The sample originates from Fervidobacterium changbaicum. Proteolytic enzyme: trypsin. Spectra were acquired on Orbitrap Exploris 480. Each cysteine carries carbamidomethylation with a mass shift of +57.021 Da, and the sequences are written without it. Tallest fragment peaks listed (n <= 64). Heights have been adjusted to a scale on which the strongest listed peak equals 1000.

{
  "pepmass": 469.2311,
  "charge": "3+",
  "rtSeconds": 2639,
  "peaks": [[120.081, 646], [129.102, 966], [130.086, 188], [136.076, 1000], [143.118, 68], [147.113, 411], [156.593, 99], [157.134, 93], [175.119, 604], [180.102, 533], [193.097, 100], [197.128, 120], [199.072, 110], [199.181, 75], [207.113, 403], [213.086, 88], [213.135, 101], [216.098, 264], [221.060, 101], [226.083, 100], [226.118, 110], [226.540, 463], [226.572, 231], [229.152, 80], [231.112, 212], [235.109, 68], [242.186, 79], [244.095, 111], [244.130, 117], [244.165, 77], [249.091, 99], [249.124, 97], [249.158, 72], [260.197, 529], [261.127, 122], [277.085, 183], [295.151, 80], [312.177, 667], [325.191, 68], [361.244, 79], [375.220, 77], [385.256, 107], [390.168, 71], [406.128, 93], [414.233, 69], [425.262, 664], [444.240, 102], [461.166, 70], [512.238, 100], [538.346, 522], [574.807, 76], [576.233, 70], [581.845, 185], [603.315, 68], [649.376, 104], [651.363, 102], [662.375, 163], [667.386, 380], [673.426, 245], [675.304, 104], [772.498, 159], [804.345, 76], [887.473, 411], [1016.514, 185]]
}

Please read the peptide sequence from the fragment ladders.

Precursor at m/z 469.2311 and 3+, hence neutral mass 1404.671 Da.

y series, reading in from the C-terminus, initial value water plus a proton (19.018):
y1 175.119: +156.101 = R
y2 312.177: +137.058 = H
y3 425.262: +113.085 = L/I
y4 538.346: +113.084 = L/I
y5 667.386: +129.040 = E
y7 887.473: +220.087 = maybe G + Y; order not shown
y8 1016.514: +129.041 = E
From the final y ion to the full peptide (MH+): 389.16 = an unresolved gap

Stepping through the b ions from the N-terminus, beginning from a proton (1.007):
b2 261.127: +260.120 = maybe L/I + M(+15.99), or P + Y; order not shown
b3 390.168: +129.041 = E
b? 576.233: +186.065 = maybe W, or A + D, or E + G; order not shown

Joining the ladders at b 576.233 and y 887.473: 57.02 = G
Joining the ladders at b 576.233 and y 667.386: 163.07 = Y

Combined: <gap 260.120>EEGYELLHR. These steps give only the mass of each gap. Each L may be isoleucine.

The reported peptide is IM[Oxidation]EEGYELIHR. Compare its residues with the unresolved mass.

IM[Oxidation] accounts for the 260.120 gap (calc. 260.119).
The whole peptide comes to 1404.671 Da, against 1404.671 measured.

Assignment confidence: 0.99
Assignments: y1 (175.119) | y2 (312.177) | y2++ (156.593) | y3 (425.262) | y3++ (213.135) | y4 (538.346) | y5 (667.386) | y7 (887.473) | y7++ (444.240) | y8 (1016.514) | b2 (261.127) | b3 (390.168) | b5 (576.233) | y2-NH3 (295.151) | y5-H2O (649.376) | y5-H2O++ (325.191) | b2-CH4SO (197.128) | b5-CH4SO (512.238) | b7-CH4SO (804.345) | int(M[Oxidation]EE) (406.128) | Imm-Y (136.076)